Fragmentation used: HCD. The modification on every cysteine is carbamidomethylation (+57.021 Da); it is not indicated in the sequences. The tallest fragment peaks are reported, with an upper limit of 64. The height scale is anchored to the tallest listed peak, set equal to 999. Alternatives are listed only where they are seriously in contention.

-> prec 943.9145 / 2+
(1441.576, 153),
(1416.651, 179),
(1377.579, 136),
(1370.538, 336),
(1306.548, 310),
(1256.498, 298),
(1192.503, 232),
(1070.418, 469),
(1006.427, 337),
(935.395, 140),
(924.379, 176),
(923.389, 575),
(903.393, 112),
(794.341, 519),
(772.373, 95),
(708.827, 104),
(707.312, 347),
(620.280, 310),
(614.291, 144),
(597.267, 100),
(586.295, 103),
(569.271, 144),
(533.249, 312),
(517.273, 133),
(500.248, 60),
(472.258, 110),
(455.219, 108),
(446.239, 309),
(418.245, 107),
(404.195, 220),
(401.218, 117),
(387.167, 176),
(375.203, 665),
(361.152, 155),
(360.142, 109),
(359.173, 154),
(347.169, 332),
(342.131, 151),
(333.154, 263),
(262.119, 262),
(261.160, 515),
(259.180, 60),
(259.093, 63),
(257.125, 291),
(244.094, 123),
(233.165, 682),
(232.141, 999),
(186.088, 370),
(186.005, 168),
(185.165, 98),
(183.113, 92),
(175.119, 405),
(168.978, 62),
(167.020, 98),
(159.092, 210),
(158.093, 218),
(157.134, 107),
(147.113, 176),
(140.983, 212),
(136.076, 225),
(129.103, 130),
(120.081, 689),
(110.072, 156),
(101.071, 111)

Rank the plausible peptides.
{"LFNAANWM[Oxidation]ESSSWDGR": "99%"}

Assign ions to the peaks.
{"imm F": 120.081, "y1-NH3": 158.093, "imm W": 159.092, "y1": 175.119, "internal NA": 186.088, "y2": 232.141, "a2": 233.165, "internal NAA": 257.125, "b2": 261.160, "internal FN": 262.119, "internal FNA": 333.154, "y3": 347.169, "internal SSW": 361.152, "b3": 375.203, "internal FNAA": 404.195, "a4": 418.245, "b4": 446.239, "b5-NH3": 500.248, "b5": 517.273, "y4": 533.249, "b6-NH3": 614.291, "y5": 620.280, "y6": 707.312, "y7": 794.341, "y8": 923.389, "precursor-NH3 2+": 935.395, "y9-CH4SO": 1006.427, "y9": 1070.418, "y10-CH4SO": 1192.503, "y10": 1256.498, "y11-CH4SO": 1306.548, "y11": 1370.538, "y12-CH4SO": 1377.579, "y12": 1441.576}

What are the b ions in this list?
b2, b3, b4 and b5.

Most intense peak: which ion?
m/z 232.141 is due to y2, that is, the last 2 residues (GR), charge 1+.

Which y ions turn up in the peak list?
y1, y2, y3, y4, y5, y6, y7, y8, y9, y10, y11 and y12.